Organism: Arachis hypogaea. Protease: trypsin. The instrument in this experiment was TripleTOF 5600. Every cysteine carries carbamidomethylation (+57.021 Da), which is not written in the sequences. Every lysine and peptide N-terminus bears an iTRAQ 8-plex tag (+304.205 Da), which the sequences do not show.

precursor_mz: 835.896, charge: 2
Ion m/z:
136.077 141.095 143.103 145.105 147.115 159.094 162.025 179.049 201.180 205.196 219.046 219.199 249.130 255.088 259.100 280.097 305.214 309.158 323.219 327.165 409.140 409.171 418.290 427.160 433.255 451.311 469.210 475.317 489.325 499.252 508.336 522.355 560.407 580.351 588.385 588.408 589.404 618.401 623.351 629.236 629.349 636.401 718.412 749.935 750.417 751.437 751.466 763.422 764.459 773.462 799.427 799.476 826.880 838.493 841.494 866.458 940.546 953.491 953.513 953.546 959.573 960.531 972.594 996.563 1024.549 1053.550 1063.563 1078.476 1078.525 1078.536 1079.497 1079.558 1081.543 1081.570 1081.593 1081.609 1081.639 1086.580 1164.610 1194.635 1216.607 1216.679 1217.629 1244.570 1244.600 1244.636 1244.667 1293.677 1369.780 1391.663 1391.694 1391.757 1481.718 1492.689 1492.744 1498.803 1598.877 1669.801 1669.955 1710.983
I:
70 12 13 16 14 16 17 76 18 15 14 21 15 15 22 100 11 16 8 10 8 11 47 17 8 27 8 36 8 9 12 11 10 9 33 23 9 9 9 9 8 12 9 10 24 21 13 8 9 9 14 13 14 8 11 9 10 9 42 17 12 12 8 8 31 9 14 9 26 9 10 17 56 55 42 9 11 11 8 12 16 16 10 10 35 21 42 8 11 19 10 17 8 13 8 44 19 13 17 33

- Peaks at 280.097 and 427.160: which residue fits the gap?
  The match is phenylalanine (F): gap 147.063, residue mass 147.068.

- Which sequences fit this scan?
  1) LGIYSDAGYFTC	very strong, 99%

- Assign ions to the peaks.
  179.049 [y1 +C]; 280.097 [y2 +T]; 427.160 [y3 +F]; 418.290 [b1 +L]; 475.317 [b2 +G]; 588.408 [b3 +I]; 751.466 [b4 +Y]; 838.493 [b5 +S]; 953.513 [b6 +D]; 1024.549 [b7 +A]; 1081.593 [b8 +G]; 1244.636 [b9 +Y]; 1391.694 [b10 +F]; 1492.744 [b11 +T]; 629.236 [y5-18]; 1063.563 [b8-18]; 560.407 [a3]; 996.563 [a7]; 826.880 [prec-18^2+]; 136.077 [imm. Y]